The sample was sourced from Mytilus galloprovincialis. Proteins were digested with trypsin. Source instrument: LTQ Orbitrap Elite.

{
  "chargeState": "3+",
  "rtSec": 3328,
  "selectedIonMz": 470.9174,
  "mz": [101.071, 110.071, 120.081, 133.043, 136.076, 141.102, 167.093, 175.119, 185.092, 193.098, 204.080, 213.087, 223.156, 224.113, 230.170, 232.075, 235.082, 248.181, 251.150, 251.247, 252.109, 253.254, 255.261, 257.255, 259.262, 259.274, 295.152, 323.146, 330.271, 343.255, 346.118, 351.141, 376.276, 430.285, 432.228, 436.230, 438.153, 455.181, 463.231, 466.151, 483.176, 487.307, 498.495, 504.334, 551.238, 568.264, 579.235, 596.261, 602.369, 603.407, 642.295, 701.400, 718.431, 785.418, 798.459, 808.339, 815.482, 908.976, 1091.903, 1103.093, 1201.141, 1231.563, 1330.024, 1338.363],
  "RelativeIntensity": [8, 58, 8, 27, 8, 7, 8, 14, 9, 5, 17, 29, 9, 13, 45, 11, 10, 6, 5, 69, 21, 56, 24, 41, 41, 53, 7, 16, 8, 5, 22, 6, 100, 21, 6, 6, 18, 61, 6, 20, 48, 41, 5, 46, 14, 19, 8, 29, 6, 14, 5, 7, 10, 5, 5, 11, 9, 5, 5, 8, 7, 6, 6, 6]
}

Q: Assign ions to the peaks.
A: 376.276 = y1, 455.181 = a4, 110.071 = imm(H), 483.176 = b4, 504.334 = y2, 230.170 = tag ion, 487.307 = y2-NH3, 596.261 = b5, 133.043 = a1, 346.118 = b3, 466.151 = b4-NH3, 568.264 = a5, 204.080 = a2, 323.146 = int. ANH, 603.407 = y3, 808.339 = b7, 232.075 = b2, 718.431 = y4, 815.482 = y5, 579.235 = b5-NH3, 101.071 = imm(Q), 701.400 = y4-NH3, 436.230 = int. ANHL, 463.231 = int. HLPD, 798.459 = y5-NH3

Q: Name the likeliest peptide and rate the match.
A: C(+57.02)ANHLPDVQK(+229.16)
Chance of being right: 99%

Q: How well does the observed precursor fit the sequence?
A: Calculated m/z: 470.9169; error: +1.1 ppm.